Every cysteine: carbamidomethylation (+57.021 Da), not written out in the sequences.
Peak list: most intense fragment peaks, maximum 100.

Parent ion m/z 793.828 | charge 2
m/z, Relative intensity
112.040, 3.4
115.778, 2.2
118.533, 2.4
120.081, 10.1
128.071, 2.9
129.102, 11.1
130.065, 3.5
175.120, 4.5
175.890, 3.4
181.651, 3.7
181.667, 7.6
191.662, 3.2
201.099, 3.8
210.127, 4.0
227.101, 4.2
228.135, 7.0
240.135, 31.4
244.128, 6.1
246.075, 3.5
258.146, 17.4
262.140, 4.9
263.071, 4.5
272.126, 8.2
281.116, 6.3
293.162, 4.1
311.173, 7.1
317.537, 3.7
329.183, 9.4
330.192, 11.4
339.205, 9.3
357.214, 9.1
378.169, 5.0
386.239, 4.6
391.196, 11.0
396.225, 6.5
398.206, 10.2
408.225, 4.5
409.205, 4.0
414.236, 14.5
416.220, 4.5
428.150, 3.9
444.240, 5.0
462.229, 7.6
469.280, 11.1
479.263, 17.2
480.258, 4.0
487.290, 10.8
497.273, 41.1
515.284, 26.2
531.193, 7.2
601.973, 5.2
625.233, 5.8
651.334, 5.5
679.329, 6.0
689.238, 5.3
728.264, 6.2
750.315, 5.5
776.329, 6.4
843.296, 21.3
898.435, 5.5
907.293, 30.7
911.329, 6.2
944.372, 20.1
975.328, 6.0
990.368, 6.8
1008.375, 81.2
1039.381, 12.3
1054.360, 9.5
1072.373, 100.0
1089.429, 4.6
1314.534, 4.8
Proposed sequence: EKASVPGGGDM[+15.9949]GGM[+15.9949]DF [firm]
Monoisotopic mass: 1585.6389 Da; Backbone bonds with an ion: 8 of 15; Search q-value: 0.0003; Species: Mycobacterium tuberculosis; Residues whose order the peaks leave open: E1-K2, G7-D10, M11-G13, D15-F16
Peak annotations: 281.116: y2 +DF, 428.150: y3 +M[+15.9949], 689.238: y6 +M[+15.9949]GG, 975.328: y10, 1072.373: y11 +P, 258.146: b2 +EK, 329.183: b3 +A, 416.220: b4 +S, 515.284: b5 +V, 898.435: b10, 625.233: y6-CH4SO, 911.329: y10-CH4SO, 1008.375: y11-CH4SO, 1054.360: y11-H2O, 240.135: b2-H2O, 311.173: b3-H2O, 398.206: b4-H2O, 497.273: b5-H2O, 487.290: a5, 386.239: internal KASV, 531.193: internal PGGGDM[+15.9949], 120.081: F immonium

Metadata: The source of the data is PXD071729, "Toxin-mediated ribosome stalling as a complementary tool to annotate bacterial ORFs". The sample material stems from Mycobacterium tuberculosis H37Rv. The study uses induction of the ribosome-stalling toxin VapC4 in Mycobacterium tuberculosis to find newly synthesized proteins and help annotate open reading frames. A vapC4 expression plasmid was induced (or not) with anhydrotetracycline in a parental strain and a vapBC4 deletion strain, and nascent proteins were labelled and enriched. The sample was digested using trypsin. Instrument = Orbitrap Eclipse.